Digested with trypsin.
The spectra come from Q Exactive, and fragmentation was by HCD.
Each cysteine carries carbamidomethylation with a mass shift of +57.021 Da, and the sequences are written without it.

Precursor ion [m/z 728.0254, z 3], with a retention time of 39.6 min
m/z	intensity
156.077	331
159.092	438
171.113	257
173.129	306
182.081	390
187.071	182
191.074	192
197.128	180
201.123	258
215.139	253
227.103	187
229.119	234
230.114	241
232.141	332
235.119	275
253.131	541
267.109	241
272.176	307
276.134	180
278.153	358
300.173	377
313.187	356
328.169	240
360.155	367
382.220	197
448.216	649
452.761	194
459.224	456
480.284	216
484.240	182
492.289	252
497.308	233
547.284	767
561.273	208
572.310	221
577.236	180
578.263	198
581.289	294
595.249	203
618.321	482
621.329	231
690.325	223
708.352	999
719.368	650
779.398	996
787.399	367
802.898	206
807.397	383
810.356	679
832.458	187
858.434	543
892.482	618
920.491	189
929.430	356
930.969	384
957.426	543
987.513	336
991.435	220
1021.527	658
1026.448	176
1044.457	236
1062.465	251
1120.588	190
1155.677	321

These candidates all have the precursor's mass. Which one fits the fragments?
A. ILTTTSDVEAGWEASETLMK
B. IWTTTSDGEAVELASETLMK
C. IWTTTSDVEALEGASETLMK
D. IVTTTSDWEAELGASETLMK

IWTTTSDGEAVELASETLMK, option B. How many b and y ions match? 5 for A, 11 for B, 6 for C and 5 for D.

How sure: 0.99
Ions assigned:
| m/z | ion |
|---|---|
| 708.352 | y6 |
| 779.398 | y7 |
| 1021.527 | y9 |
| 892.482 | y8 |
| 159.092 | imm. W |
| 300.173 | b2 |
| 278.153 | y2 |
| 272.176 | a2 |
| 492.289 | y4 |
| 1062.465 | b10 |
| 1044.457 | b10-H2O |
| 621.329 | y5 |
| 991.435 | b9 |
| 1120.588 | y10 |